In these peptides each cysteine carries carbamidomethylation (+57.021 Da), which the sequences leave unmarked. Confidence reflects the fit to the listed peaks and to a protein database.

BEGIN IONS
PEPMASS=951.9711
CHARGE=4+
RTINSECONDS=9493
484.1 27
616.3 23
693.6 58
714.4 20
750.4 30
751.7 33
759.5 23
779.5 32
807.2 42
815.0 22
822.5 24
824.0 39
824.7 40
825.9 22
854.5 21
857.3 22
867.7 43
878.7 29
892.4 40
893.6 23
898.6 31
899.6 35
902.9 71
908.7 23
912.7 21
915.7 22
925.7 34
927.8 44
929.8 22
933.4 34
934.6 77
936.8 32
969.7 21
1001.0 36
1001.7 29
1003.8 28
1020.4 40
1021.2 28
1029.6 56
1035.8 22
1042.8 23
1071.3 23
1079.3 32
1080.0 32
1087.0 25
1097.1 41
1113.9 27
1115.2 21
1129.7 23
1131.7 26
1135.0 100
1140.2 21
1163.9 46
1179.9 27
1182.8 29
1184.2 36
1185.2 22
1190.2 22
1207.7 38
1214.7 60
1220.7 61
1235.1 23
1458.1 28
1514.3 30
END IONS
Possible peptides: no reliable match

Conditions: The sample material stems from Staphylococcus aureus subsp. aureus str. Newman. Sample conditions: strain: Newman; material: cells; medium: chemically defined medium without methionine; treatment: methionine addition after methionine deprivation; dose: 10 mM methionine; time: 240 min after methionine addition; method: Orbitrap Elite, label-free. Proteins were cut into peptides with trypsin. Fragmentation technique: CID. Low-resolution MS/MS; allow 0.5 m/z on fragment masses.